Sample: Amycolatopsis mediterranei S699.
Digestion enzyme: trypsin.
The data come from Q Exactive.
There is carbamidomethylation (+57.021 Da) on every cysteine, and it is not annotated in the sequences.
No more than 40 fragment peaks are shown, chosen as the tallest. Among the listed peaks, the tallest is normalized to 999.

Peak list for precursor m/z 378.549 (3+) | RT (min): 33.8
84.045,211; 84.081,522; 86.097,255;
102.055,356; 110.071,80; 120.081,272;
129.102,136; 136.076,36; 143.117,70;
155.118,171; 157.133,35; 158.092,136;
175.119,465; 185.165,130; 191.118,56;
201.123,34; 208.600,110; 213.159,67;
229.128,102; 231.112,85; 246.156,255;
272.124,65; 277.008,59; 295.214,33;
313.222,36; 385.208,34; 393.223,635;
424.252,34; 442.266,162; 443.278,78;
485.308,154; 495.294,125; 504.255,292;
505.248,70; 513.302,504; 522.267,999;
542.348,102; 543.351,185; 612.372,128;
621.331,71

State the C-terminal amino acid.
R = arginine.

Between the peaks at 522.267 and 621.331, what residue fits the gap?
The separation is 99.064, consistent with valine (V) at residue mass 99.068.

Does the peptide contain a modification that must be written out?
The answer is no.

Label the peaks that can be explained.
175.12 = y(1)+ +R, 246.16 = y(2)+ +A, 393.22 = y(3)+ +F, 522.27 = y(4)+ +E, 621.33 = y(5)+ +V, 313.22 = b(3)+ +KLA, 442.27 = b(4)+ +E, 513.30 = b(5)+ +A, 612.37 = b(6)+ +V, 158.09 = y(1)-NH3+, 229.13 = y(2)-NH3+, 504.26 = y(4)-H2O+, 295.21 = b(3)-H2O+, 424.25 = b(4)-H2O+, 495.29 = b(5)-H2O+, 485.31 = a(5)+, 272.12 = internal AEA, 385.21 = internal LAEA, 84.05 = E-H2O immonium, 84.08 = K-NH3 immonium, 86.10 = L/I immonium, 102.06 = E immonium, 120.08 = F immonium

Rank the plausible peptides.
KLAEAVEFAR 99%

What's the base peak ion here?
The signal at m/z 522.267 is annotated y(4)+: the last 4 residues (EFAR), charge 1+.